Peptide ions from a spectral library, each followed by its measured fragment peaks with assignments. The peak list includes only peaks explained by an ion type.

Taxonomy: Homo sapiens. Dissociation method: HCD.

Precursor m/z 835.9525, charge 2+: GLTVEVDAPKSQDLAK
<pre>
- (129.103, 65) [y1-H2O+]
- (130.087, 18) [y1-NH3+]
- (143.119, 27) [a2+]
- (147.113, 40) [y1+]
- (171.113, 38) [b2+]
- (201.124, 36) [y2-NH3+]
- (218.150, 31) [y2+]
- (226.155, 17) [PK internal]
- (229.118, 19) [VE internal]
- (254.150, 81) [b3-H2O+]
- (272.160, 97) [b3+]
- (330.166, 20) [TVE internal]
- (331.234, 17) [y3+]
- (353.218, 63) [b4-H2O+]
- (371.229, 15) [b4+]
- (383.192, 17) [VDAP internal]
- (482.261, 29) [b5-H2O+]
- (500.272, 19) [b5+]
- (586.318, 20) [y11++]
- (650.841, 24) [y12++]
- (661.351, 28) [y6+]
- (669.355, 22) [PKSQDL internal]
- (700.374, 17) [y13++]
- (750.897, 20) [y14++]
- (751.403, 34) [y14++ M+1]
- (886.500, 100) [y8+]
- (957.542, 61) [y9+]
- (1072.561, 78) [y10+]
- (1171.632, 54) [y11+]
- (1282.658, 15) [y12-H2O+]
- (1300.674, 47) [y12+]
</pre>
Assignment confidence: 99%

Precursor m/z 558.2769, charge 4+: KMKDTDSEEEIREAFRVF
<pre>
- (102.055, 42) [imm. E]
- (104.053, 23) [imm. M]
- (120.081, 65) [imm. F]
- (189.087, 10) [DT-CO internal]
- (201.088, 13) [EA internal]
- (217.081, 12) [DT internal]
- (351.661, 22) [b6-NH3++]
- (519.296, 75) [y8++]
- (554.019, 24) [parent-NH3++++]
- (554.268, 25) [parent-NH3++++ M+1]
- (574.815, 10) [y9-H2O++]
- (583.820, 38) [y9++]
- (639.338, 30) [y10-H2O++]
- (648.339, 100) [y10++]
- (701.333, 9) [y17+++]
- (703.853, 19) [y11-H2O++]
- (712.863, 40) [y11++]
- (713.364, 49) [y11++ M+1]
- (756.378, 70) [y12++]
- (813.892, 27) [y13++]
- (864.417, 12) [y14++]
- (921.925, 26) [y15++]
</pre>
Assignment confidence: 99%